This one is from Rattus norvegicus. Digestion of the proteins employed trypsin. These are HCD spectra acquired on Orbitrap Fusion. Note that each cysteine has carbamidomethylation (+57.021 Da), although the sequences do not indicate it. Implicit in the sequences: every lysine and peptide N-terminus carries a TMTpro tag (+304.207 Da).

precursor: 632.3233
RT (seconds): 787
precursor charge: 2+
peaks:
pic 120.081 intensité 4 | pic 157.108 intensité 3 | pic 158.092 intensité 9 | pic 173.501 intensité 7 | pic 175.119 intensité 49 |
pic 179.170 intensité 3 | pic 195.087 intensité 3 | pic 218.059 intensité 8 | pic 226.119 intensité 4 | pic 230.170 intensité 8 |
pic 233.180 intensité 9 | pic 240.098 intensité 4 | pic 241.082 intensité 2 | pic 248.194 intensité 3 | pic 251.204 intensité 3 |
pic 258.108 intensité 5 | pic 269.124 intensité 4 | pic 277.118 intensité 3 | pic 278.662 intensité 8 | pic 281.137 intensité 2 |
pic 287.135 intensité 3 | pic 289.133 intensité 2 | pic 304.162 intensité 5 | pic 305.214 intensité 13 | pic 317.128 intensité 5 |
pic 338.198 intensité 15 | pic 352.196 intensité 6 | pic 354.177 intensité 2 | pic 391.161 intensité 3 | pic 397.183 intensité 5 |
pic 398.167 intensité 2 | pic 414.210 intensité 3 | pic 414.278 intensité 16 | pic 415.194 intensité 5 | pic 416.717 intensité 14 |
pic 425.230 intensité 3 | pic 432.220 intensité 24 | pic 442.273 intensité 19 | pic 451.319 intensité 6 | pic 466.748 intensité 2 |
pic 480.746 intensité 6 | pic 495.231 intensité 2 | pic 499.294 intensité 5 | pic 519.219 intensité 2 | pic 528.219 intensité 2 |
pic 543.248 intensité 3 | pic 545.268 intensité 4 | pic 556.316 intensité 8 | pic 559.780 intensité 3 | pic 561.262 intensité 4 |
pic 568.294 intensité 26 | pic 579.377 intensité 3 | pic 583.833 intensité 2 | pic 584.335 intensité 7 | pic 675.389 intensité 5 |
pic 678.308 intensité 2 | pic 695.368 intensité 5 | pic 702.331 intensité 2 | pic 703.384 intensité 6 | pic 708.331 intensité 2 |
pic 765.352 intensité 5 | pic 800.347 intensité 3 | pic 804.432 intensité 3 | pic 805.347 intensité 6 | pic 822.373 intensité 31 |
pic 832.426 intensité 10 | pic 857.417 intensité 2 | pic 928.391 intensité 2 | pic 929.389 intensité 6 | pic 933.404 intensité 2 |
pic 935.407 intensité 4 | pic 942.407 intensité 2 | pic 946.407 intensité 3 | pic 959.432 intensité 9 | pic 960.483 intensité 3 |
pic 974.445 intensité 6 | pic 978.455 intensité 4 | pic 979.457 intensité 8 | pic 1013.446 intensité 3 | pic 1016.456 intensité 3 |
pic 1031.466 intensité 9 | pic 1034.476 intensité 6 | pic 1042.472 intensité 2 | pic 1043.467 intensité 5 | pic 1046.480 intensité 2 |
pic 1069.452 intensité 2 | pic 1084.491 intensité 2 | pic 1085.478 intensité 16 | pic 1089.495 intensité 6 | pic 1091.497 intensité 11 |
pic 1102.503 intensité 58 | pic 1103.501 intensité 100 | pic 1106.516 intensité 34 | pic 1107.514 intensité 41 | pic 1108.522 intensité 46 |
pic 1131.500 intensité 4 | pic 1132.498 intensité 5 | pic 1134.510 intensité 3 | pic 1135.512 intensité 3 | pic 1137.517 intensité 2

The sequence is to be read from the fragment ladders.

The precursor is at m/z 632.3233, its charge is 2+, and its neutral mass is 1262.632 Da.

y ladder, read from the C-terminal end, beginning with water plus a proton (19.018):
y1 175.119: +156.101 = R
y2 304.162: +129.043 = E
y3 432.220: +128.058 = Q
y4 561.262: +129.042 = E
y5 708.331: +147.069 = F
y6 765.352: +57.021 = G
y7 822.373: +57.021 = G
What remains between the final y ion and the whole peptide (MH+)? 441.27 = H with the terminal +304.21

b ions read from the N-terminal end; the starting point is a proton (1.007):
b1 442.273: +441.266 = H with the terminal +304.21
b2 499.294: +57.021 = G
b3 556.316: +57.022 = G
b4 703.384: +147.068 = F
b5 832.426: +129.042 = E
b6 960.483: +128.057 = Q
Final b -> MH+ less water: 285.15 = a gap that may be E + R, or V + W (this step gives no order)

The matched sequence, HGGFEQER, has a theoretical mass of 1262.633 Da.

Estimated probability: 99%
Fragment matches:
| m/z | ion |
|---|---|
| 120.08 | Imm-F |
| 157.11 | y1-H2O |
| 158.09 | y1-NH3 |
| 175.12 | y1 |
| 281.14 | y4²⁺ |
| 287.14 | y2-NH3 |
| 304.16 | y2 |
| 305.21 | intact tag |
| 352.20 | b4²⁺ |
| 391.16 | int. GGFE |
| 414.21 | y3-H2O |
| 414.28 | a1 |
| 415.19 | y3-NH3 |
| 416.72 | b5²⁺ |
| 432.22 | y3 |
| 442.27 | b1 |
| 480.75 | b6²⁺ |
| 499.29 | b2 |
| 543.25 | y4-H2O |
| 545.27 | b7²⁺ |
| 556.32 | b3 |
| 561.26 | y4 |
| 675.39 | a4 |
| 703.38 | b4 |
| 708.33 | y5 |
| 765.35 | y6 |
| 804.43 | a5 |
| 805.35 | y7-NH3 |
| 822.37 | y7 |
| 832.43 | b5 |
| 960.48 | b6 |